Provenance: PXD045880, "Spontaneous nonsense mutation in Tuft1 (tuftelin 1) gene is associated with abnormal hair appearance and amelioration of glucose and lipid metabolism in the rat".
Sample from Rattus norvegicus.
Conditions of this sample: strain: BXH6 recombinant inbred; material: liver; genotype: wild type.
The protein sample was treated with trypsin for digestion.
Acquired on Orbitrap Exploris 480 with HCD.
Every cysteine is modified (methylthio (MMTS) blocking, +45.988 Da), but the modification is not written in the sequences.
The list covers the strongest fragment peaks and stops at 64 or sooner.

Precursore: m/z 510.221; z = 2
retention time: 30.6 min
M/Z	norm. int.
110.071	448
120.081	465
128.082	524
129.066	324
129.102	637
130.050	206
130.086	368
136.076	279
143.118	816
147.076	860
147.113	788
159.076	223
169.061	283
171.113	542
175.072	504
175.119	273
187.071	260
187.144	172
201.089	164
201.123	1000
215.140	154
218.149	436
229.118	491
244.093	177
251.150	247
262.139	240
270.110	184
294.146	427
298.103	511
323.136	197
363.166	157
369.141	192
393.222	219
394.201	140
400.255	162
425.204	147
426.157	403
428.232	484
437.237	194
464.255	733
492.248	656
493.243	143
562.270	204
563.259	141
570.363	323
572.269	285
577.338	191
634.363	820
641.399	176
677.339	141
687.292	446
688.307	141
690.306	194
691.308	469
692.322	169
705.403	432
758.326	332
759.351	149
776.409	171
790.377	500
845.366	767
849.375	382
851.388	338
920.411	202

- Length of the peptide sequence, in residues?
  Residue count: 9.

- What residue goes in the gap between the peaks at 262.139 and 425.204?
  They sit 163.065 apart, and that matches tyrosine (Y) (residue mass 163.063).

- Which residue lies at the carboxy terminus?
  K = lysine.

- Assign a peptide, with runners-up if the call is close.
  SSSADFYDK
Confidence: almost certain, 99%

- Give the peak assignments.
  120.081 = imm. F, 129.102 = y1-H2O, 130.086 = y1-NH3, 136.076 = imm. Y, 147.076 = a2, 147.113 = y1, 175.072 = b2, 244.093 = b3-H2O, 262.139 = y2, 425.204 = y3, 572.269 = y4, 687.292 = y5, 758.326 = y6, 845.366 = y7

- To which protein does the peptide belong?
  ATP-binding cassette sub-family G member 5 (Abcg5, Q99PE7), residues 159 to 167.

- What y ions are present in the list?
  y1, y2, y3, y4, y5, y6 and y7.

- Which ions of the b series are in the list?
  b2.